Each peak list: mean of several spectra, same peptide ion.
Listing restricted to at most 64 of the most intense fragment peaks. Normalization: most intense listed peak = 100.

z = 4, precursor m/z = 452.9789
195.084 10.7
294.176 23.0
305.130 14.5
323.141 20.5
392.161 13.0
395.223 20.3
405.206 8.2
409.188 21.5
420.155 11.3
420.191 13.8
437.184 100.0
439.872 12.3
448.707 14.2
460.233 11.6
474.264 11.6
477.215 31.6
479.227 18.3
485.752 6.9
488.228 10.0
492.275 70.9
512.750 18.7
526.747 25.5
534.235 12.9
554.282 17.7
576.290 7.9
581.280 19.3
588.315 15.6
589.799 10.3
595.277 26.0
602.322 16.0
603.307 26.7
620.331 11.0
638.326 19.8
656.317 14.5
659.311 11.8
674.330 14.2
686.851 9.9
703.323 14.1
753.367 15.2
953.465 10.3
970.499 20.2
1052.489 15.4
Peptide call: HGQNPPAHGGVHQPTFK - secure
Chemical formula: C80H117N27O22; Theoretical neutral mass: 1807.8866 Da; Share of listed intensity explained: 80%; Bond coverage: 14 of 16
Annotation:
195.084	b2+
294.176	y2+
305.130	b3-H2O+
323.141	b3+
395.223	y3+
409.188	a4+
420.155	b4-NH3+
420.191	b8++
437.184	b4+
439.872	b13+++
448.707	b9++
474.264	y4-H2O+
477.215	b10++
485.752	y9++
492.275	y4+
526.747	b11++
534.235	b5+
554.282	y10++
581.280	y11-NH3++
589.799	y11++
595.277	b12++
602.322	y5-H2O+
603.307	y5-NH3+
620.331	y5+
638.326	y12++
659.311	b13++
686.851	y13++
953.465	y9-NH3+
970.499	y9+
1052.489	b11+

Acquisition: Sample from Zea mays. The data were collected using CID fragmentation.